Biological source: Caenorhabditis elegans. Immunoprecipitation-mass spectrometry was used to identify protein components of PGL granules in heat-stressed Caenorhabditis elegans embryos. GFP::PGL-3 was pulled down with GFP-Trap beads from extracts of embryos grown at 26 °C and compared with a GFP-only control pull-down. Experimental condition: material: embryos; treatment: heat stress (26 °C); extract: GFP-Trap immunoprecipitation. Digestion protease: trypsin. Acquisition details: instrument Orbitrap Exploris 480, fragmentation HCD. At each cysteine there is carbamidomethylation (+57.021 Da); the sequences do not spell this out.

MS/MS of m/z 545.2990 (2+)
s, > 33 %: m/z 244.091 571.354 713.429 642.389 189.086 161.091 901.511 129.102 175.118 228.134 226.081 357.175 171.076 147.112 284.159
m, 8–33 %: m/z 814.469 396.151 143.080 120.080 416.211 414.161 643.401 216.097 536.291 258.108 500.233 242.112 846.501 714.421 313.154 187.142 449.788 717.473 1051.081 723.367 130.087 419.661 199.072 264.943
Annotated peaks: 175.118 y1+ +R, 571.354 y5+, 642.389 y6+ +A, 713.429 y7+ +A, 814.469 y8+ +T, 901.511 y9+ +S, 189.086 b2+ +TS, 171.076 b2-H2O+, 258.108 b3-H2O+, 161.091 a2+, 536.291 precursor-H2O++, 143.080 internal-AA
Sequence: TSSTAAPSLVR (confidence 99%)
PTMs: none; Molecular formula: C45H80N14O17; Calculated monoisotopic mass: 1088.5826 Da; Precursor error: +0.8 ppm; Intensity explained: 47%; Bond coverage: 6 of 10; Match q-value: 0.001; Protein: Protein kinase domain-containing protein (madd-3, A0A3B1DR12); Order taken from the database: T1-S2, P7-V10